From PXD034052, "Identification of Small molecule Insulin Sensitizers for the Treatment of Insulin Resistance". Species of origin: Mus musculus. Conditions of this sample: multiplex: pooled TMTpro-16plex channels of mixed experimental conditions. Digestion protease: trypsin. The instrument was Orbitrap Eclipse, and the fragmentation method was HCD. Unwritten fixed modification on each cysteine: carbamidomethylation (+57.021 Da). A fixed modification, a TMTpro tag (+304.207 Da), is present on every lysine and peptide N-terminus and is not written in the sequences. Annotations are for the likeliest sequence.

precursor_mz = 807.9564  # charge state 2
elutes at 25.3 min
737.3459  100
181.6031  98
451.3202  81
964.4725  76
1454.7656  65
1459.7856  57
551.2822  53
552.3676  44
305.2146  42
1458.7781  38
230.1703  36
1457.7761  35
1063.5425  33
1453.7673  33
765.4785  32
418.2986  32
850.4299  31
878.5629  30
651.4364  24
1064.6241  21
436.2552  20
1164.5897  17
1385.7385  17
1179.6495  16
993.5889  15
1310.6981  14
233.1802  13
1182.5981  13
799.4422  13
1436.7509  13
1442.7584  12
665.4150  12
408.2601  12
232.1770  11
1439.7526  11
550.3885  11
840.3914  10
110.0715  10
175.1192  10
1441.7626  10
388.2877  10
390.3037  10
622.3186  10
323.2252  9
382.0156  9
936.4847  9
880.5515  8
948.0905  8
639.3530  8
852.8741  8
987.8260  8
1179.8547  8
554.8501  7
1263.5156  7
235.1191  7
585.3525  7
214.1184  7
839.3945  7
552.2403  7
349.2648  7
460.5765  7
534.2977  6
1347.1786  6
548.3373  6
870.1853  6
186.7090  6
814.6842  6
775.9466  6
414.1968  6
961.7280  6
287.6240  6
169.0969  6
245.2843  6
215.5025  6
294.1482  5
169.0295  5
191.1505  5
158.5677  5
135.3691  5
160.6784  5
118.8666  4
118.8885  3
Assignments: 451.3202: y(1) +K, 552.3676: y(2) +T, 651.4364: y(3) +V, 765.4785: y(4) +N, 878.5629: y(5) +I, 993.5889: y(6) +D, 1064.6241: y(7) +A, 1179.6495: y(8) +D, 436.2552: b(1) +M, 551.2822: b(2) +D, 622.3186: b(3) +A, 737.3459: b(4) +D, 850.4299: b(5) +I, 964.4725: b(6) +N, 1063.5425: b(7) +V, 1164.5897: b(8) +T, 408.2601: a(1), 799.4422: parent-NH3^2, 214.1184: internal-NV, 414.1968: internal-ADIN, 305.2146: whole tag
Sequence: MDADINVTK
Match probability: 0.99
Molecular formula: C57[13C]14H121N13[15N]4O22S
Theoretical neutral mass: 1613.8944 Da
Precursor mass error: +2.4 ppm
Intensity explained: 45%
Cleavages seen: 8 of 8
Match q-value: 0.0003
Source protein: Formin-binding protein 1 (Fnbp1, Q80TY0)
Location: 158-166
Measured neutral mass: 1613.898 Da
Order not fixed by the main ion series: none